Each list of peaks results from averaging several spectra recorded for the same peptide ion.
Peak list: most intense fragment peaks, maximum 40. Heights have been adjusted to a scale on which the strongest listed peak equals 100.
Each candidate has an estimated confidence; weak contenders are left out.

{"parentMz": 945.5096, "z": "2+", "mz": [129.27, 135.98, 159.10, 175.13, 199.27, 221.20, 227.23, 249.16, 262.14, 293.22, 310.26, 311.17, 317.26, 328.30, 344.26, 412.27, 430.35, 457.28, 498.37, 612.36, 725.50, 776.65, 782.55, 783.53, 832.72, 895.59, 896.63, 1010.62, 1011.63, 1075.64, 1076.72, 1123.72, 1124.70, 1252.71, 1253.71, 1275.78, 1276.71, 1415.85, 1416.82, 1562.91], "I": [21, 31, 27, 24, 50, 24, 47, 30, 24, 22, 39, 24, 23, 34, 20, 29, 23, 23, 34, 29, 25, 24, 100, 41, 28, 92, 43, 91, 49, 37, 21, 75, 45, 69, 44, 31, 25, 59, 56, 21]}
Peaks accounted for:
ion	m/z
y1	175.13
y2	262.14
y4	498.37
y5	612.36
y6	725.50
y7	782.55
y8	895.59
y9	1010.62
y10	1123.72
y11	1252.71
y12	1415.85
y13	1562.91
y14++	832.72
b2	227.23
b3	328.30
y3-NH3	344.26
b3-H2O	310.26
b4-H2O	457.28
a2	199.27
Imm-Y	135.98
y7 isotope	783.53
y8 isotope	896.63
y9 isotope	1011.63
y10 isotope	1124.70
y11 isotope	1253.71
y12 isotope	1416.82
Top hit: LLTFYELDLGLNHVSR - 99%
Calculated monoisotopic mass: 1889.0047 Da | Share of listed intensity explained: 77%

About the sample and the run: Organism(s): Zea mays. Method used for fragmentation: HCD. The fragment scans are low resolution (about ±0.5 m/z).